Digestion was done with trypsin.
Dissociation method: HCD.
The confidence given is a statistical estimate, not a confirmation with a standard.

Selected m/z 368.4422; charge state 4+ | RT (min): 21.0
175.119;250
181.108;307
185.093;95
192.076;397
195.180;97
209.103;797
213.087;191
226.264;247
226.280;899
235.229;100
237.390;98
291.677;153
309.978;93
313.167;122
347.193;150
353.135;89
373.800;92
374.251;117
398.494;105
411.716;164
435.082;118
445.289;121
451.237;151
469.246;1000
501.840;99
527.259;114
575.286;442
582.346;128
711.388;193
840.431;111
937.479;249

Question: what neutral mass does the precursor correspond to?
Evaluating 4 × (m/z − 1.00728) gives 1469.740 Da.

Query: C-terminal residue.
Arginine [R].

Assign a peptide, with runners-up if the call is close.
LAHPDPEEHAAKR - confident

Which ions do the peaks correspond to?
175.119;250 [y1]
181.108;307 [int AH-CO]
185.093;95 [int PD-CO]
192.076;397 [n/a]
195.180;97 [n/a]
209.103;797 [int AH]
213.087;191 [int PD]
226.264;247 [n/a]
226.280;899 [n/a]
235.229;100 [n/a]
237.390;98 [n/a]
291.677;153 [y5^2]
309.978;93 [n/a]
313.167;122 [y8^3]
347.193;150 [y6-H2O^2]
353.135;89 [n/a]
373.800;92 [n/a]
374.251;117 [y3]
398.494;105 [n/a]
411.716;164 [y7-H2O^2]
435.082;118 [n/a]
445.289;121 [y4]
451.237;151 [n/a]
469.246;1000 [y8^2]
501.840;99 [n/a]
527.259;114 [n/a]
575.286;442 [y10^2]
582.346;128 [y5]
711.388;193 [y6]
840.431;111 [y7]
937.479;249 [y8]

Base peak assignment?
The peak at m/z 469.246 is y8^2: the last 8 residues (PEEHAAKR), charge 2+.

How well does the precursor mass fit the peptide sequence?
The theoretical value, m/z 368.4417, yields a relative error of +1.5 ppm.